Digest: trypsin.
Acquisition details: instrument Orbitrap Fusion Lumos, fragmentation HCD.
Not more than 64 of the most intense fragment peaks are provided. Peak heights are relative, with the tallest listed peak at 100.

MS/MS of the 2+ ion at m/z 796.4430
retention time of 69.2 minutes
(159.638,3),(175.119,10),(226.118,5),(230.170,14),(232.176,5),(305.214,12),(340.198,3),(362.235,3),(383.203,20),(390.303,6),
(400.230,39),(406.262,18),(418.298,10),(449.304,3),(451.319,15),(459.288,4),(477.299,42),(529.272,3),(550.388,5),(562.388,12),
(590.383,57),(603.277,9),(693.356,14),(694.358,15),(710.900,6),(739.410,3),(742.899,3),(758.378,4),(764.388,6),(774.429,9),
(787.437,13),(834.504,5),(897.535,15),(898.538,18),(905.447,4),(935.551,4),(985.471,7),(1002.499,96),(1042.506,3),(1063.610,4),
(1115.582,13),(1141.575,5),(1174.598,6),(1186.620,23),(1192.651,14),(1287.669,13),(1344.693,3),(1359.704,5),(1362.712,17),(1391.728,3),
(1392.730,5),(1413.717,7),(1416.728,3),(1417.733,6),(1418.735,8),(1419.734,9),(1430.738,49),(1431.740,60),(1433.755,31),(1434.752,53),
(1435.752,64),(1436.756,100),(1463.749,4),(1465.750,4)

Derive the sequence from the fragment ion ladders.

The precursor sits at m/z 796.4430 with charge 2+, so the neutral mass is 1590.871 Da.

y series, C-terminal residue first, counted from water plus a proton (19.018):
y1 175.119: +156.101 = R
y3 400.230: +225.111 = a gap consistent with P + Q
y4 529.272: +129.042 = E
y6 758.378: +229.106 = a gap consistent with Q + T
y7 905.447: +147.069 = F
y8 1002.499: +97.052 = P
y9 1115.582: +113.083 = L/I
y10 1186.620: +71.038 = A
Interval from the last y ion to the full peptide (MH+): 405.26 = T with the terminal +304.21

Stepping through the b ions from the N-terminus, beginning from a proton (1.007):
b1 406.262: +405.255 = T with the terminal +304.21
b2 477.299: +71.037 = A
b3 590.383: +113.084 = L/I
b5 834.504: +244.121 = a gap consistent with F + P, or L/I + M
b6 935.551: +101.047 = T
b7 1063.610: +128.059 = Q
b8 1192.651: +129.041 = E
From the last b ion up to MH+ less water: 381.22 = a gap, left open

These singly charged ions give only part of the sequence: (+304.21)-TALPFTQE<225.111>R. L stands for leucine or isoleucine, which have the same mass.

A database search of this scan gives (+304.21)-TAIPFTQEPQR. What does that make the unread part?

225.111: PQ, 225.111 by calculation
Calculated mass 1590.869 Da; observed 1590.871 Da.

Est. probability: 0.99
Fragment assignments:
175.119  y1
305.214  cleaved tag
383.203  y3-17
400.230  y3
406.262  b1
449.304  a2
459.288  b2-18
477.299  b2
529.272  y4
562.388  a3
590.383  b3
603.277  internal-PFTQE
758.378  y6
787.437  prec-18^2
834.504  b5
905.447  y7
935.551  b6
985.471  y8-17
1002.499  y8
1063.610  b7
1115.582  y9
1186.620  y10
1192.651  b8